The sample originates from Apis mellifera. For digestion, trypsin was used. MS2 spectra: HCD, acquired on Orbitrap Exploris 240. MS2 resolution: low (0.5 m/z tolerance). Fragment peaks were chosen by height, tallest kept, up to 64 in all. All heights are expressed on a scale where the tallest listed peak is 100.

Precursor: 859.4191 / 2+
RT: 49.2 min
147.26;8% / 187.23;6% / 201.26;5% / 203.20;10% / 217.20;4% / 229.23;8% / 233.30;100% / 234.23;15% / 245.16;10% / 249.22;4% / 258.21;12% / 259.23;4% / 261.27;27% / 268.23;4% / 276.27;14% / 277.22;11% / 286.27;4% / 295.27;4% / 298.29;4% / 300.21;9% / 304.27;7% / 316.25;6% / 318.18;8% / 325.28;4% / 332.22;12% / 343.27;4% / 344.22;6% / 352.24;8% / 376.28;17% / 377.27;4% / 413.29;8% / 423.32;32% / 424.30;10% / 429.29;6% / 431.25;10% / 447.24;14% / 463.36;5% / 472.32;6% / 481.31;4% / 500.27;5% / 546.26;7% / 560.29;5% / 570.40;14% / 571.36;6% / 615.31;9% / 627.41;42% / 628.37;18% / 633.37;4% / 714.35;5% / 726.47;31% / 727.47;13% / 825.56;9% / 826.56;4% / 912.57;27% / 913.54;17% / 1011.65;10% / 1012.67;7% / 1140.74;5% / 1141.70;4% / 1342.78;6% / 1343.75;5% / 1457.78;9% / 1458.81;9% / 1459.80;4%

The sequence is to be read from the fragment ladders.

The precursor appears at m/z 859.4191 with charge 2+; its neutral mass is 1716.824 Da.

Starting from water plus a proton (19.018), the y series reads from the C-terminus:
y1 147.26: +128.24 = K/Q
y2 276.27: +129.01 = E
y3 423.32: +147.05 = F
y4 570.40: +147.08 = F
y5 627.41: +57.01 = G
y6 726.47: +99.06 = V
y7 825.56: +99.09 = V
y8 912.57: +87.01 = S
y9 1011.65: +99.08 = V
y10 1140.74: +129.09 = E
y12 1342.78: +202.04 = possibly A + M, or C + V, or D + S, or T + T
y13 1457.78: +115.00 = D
Subtracting the last y ion from MH+: 260.05 = possibly E + M, or F + L/I, or L/I + M(+15.99), or P + Y

The b series is read from the N-terminus and starts from a proton (1.007):
b2 261.27: +260.26 = possibly E + M, or F + L/I, or L/I + M(+15.99), or P + Y
b3 376.28: +115.01 = D
b4 463.36: +87.08 = S

b 463.36 plus y 1140.74 differs from the neutral mass plus two protons by 114.74 = D

These singly charged ions give only part of the sequence: {260.26}DSDEVSVVGFFE(K/Q).

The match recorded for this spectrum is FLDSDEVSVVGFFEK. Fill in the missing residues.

FL accounts for the 260.26 gap (calc. 260.152).
Its calculated mass is 1716.825 Da, and the precursor gives 1716.824.

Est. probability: 0.99
Matched peaks: {"y1": 147.26, "a2": 233.30, "y2-18": 258.21, "b2": 261.27, "y2": 276.27, "b3": 376.28, "b3+i": 377.27, "y7^2": 413.29, "y3": 423.32, "y3+i": 424.30, "b4": 463.36, "b5-18": 560.29, "y4": 570.40, "y4+i": 571.36, "y5": 627.41, "y5+i": 628.37, "y6": 726.47, "y6+i": 727.47, "y7": 825.56, "y7+i": 826.56, "y8": 912.57, "y8+i": 913.54, "y9": 1011.65, "y9+i": 1012.67, "y10": 1140.74, "y10+i": 1141.70, "y12": 1342.78, "y12+i": 1343.75, "y13": 1457.78, "y13+i": 1458.81}